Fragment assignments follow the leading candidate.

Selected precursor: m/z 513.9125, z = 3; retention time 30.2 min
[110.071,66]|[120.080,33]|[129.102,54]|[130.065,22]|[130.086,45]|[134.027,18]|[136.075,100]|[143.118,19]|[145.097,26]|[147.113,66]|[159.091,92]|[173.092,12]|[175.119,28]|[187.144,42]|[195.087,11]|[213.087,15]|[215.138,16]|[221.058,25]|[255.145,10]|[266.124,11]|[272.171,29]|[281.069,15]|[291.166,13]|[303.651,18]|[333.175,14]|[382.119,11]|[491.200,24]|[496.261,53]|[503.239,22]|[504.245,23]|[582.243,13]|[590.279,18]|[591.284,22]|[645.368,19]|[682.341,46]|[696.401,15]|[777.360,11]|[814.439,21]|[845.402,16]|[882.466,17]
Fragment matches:
175.119	y1
272.171	y2
496.261	y4
682.341	y5
845.402	y6
582.243	b5
255.145	y2-NH3
195.087	int GH
266.124	int HQ
110.071	imm. H
136.075	imm. Y
159.091	imm. W
Best hit: MGHQQLYWSHPR
Estimated confidence: confident
Modified residues: none | Molecular formula: C69H98N22O17S | Theoretical neutral mass: 1538.7201 Da | Precursor error: -2.9 ppm | Matched intensity: 42% | Backbone bonds with an ion: 6 of 11 | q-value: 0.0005 | Source protein: Small ribosomal subunit protein uS14 (RPS29, P62273) | Residues: 1-12 | Species: Homo sapiens | Observed mass: 1538.716 Da | Order not shown by the fragments: M1-Q5, S9-H10

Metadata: The study's record names Caenorhabditis elegans and Homo sapiens. Proteins were digested with trypsin. Spectra were recorded on Q Exactive HF using HCD fragmentation.